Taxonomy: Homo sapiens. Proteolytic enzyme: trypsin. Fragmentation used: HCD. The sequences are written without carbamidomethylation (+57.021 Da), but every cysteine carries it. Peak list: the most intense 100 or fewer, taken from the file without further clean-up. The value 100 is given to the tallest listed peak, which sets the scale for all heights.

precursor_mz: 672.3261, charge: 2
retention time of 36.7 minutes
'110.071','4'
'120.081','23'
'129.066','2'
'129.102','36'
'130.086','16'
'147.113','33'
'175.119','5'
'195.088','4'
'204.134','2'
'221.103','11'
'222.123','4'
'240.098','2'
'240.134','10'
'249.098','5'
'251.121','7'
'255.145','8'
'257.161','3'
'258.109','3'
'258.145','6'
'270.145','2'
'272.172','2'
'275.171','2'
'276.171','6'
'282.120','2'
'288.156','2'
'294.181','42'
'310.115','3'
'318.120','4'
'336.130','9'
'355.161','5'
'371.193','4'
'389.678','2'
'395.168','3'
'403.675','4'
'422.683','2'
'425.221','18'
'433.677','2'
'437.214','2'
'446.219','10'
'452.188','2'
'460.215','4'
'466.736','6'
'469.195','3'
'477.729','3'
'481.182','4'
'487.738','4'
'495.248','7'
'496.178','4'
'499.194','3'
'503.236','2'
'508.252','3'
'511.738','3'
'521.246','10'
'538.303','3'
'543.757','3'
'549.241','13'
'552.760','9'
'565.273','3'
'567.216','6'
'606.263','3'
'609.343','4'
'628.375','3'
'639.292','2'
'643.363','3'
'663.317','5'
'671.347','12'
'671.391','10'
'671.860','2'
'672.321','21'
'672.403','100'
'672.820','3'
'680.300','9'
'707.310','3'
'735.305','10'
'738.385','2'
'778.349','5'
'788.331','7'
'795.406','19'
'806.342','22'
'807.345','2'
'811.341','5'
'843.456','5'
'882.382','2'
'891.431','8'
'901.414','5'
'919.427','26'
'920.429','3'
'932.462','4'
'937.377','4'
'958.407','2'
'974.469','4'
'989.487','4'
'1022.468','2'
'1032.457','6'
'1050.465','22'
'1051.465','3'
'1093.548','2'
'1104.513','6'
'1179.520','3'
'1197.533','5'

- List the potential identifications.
  (-17.03)-QKDGHGEAIMFK (confident)

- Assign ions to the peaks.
  - imm(H), 110.071
- imm(F), 120.081
- y1-18, 129.102
- y1-17, 130.086
- y1, 147.113
- internal GH, 195.088
- b2-18, 222.123
- internal GEA-18, 240.098
- b2, 240.134
- internal GEA, 258.109
- y2-18, 276.171
- y2, 294.181
- internal DGH, 310.115
- b3, 355.161
- internal GEAI, 371.193
- internal HGEA, 395.168
- b8^2, 403.675
- y3, 425.221
- b9^2, 460.215
- y8^2, 466.736
- y9^2, 495.248
- a5, 521.246
- y4, 538.303
- y10-18^2, 543.757
- b5, 549.241
- y10^2, 552.760
- b6, 606.263
- y5, 609.343
- parent-18^2, 663.317
- parent^2, 672.321
- parent^2 iso1, 672.820
- a7, 707.310
- b7, 735.305
- y6, 738.385
- a8, 778.349
- b8-18, 788.331
- y7, 795.406
- b8, 806.342
- b8 iso1, 807.345
- a9, 891.431
- b9-18, 901.414
- b9, 919.427
- b9 iso1, 920.429
- y8, 932.462
- y9, 989.487
- a10, 1022.468
- b10-18, 1032.457
- b10, 1050.465
- b10 iso1, 1051.465
- y10, 1104.513
- b11-18, 1179.520
- b11, 1197.533